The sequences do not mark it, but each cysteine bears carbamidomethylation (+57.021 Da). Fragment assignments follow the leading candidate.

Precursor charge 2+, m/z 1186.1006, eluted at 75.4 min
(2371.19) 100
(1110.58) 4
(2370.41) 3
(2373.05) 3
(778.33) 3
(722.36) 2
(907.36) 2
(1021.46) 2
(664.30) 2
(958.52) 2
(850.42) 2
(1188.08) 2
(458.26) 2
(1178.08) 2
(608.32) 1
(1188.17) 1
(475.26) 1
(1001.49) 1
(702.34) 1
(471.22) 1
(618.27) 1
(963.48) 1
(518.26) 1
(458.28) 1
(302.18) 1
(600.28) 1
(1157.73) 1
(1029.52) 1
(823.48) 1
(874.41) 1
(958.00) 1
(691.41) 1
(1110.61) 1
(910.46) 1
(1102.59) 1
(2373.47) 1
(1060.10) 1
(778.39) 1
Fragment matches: 608.32 y6, 722.36 y7 +N, 850.42 y8 +Q, 1110.58 y10 +FL, 778.33 b7, 907.36 b8 +E, 910.46 y16-H2O++, 2371.19 precursor
Match: SGFIEEDELKLFLQNFSAGAR [0.90]
Calculated monoisotopic mass: 2370.1856 Da
Mass error: +0.5 ppm
Share of listed intensity explained: 73%
Bonds covered: 6 of 20
Precursor neutral mass: 2370.187 Da
Order not shown by the fragments: S1-D7, L9-L11, F12-L13, F16-R21

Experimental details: Sample conditions: extract: PBS wash with protease inhibitors. Enzyme: trypsin. Acquired on timsTOF Pro.